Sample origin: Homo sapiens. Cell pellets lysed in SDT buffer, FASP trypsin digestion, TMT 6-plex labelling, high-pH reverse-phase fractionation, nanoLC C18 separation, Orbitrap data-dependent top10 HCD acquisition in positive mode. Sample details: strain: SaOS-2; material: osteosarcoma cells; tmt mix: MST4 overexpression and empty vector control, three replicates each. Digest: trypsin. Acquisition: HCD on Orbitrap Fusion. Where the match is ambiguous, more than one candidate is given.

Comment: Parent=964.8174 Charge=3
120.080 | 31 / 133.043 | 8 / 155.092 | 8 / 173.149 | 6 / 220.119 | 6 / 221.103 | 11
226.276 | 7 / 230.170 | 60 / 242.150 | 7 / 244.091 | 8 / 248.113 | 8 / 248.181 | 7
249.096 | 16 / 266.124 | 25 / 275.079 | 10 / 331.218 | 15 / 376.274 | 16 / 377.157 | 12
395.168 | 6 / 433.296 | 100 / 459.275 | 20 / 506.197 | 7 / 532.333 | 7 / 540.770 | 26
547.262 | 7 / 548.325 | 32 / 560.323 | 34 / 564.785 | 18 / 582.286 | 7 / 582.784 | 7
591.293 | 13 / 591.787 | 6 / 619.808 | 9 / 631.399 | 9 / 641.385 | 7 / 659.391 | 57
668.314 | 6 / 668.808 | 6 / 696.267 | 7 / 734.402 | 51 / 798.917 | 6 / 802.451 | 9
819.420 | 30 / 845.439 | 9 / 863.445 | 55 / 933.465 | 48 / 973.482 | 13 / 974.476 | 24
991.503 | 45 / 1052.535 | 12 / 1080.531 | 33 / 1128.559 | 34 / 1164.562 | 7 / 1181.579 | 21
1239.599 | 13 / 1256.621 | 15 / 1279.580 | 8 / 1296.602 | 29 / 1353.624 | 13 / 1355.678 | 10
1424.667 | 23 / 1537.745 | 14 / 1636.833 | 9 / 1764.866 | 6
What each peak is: 376.274 = y1 +K(tmt), 433.296 = y2 +G, 548.325 = y3 +D, 734.402 = y4 +W, 863.445 = y5 +E, 991.503 = y6 +Q, 1128.559 = y7 +H, 564.785 = y7++, 1256.621 = y8 +Q, 1355.678 = y9 +V, 798.917 = y12++ +GAL, 331.218 = b1 +(tmt)-T, 459.275 = b2 +Q, 560.323 = b3 +T, 659.391 = b4 +V, 819.420 = b5 +C(cam), 933.465 = b6 +N, 1080.531 = b7 +F, 1181.579 = b8 +T, 1296.602 = b9 +D, 1353.624 = b10 +G, 1424.667 = b11 +A, 1537.745 = b12 +L, 1764.866 = b14 +VQ, 845.439 = y5-H2O, 974.476 = y6-NH3, 1239.599 = y8-NH3, 619.808 = y8-H2O++, 641.385 = b4-H2O, 1164.562 = b8-NH3, 1279.580 = b9-NH3, 532.333 = a3, 631.399 = a4, 1052.535 = a7, 242.150 = int GAL, 244.091 = int DGA, 266.124 = int QH, 275.079 = int C(cam)N, 377.157 = int HQE-H2O, 395.168 = int HQE, 120.080 = imm. F, 133.043 = imm. C(cam), 230.170 = cleaved tag
Hits:
* (tmt)-TQTVC(cam)NFTDGALVQHQEWDGK(tmt) (firm)
Chemical formula: C120[13C]8H196N32[15N]2O40S; Monoisotopic mass: 2891.4278 Da; Explained intensity: 84%; Backbone bonds with an ion: 20 of 20; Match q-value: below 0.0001; Observed mass: 2891.430 Da; Stretches of unproven order: none